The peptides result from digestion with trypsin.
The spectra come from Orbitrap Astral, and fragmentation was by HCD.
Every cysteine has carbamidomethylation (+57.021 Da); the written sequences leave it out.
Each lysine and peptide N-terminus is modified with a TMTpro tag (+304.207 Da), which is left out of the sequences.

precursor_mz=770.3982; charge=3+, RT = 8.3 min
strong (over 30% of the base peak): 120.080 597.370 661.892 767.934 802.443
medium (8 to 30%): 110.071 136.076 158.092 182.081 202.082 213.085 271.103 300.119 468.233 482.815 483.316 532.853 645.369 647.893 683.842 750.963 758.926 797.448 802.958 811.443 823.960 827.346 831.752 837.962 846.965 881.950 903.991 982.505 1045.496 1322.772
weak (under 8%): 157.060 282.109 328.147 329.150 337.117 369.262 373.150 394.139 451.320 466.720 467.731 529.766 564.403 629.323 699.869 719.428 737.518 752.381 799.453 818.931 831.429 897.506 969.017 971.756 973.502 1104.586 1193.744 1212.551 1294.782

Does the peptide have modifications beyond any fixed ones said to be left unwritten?
No, none to report.

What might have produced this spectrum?
KLDVEEPDSANSSFY (very high)

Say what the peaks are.
immonium F (120.080), b8^2 (767.934), b6^2 (661.892), b5^2 (597.370), b9-H2O^2 (802.443), b9^2 (811.443), b10^2 (846.965), y1 (182.081), b10-H2O^2 (837.962), b3^2 (483.316), internal-PDS (300.119), b6 (1322.772), b8-H2O^2 (758.926), b13-NH3^2 (982.505), immonium Y (136.076), b4^2 (532.853), internal-NS (202.082), b11^2 (903.991), internal-PD (213.085), internal-PDS-H2O (282.109), b5 (1193.744), y2 (329.150), b1 (737.518), a6 (1294.782), b1^2 (369.262)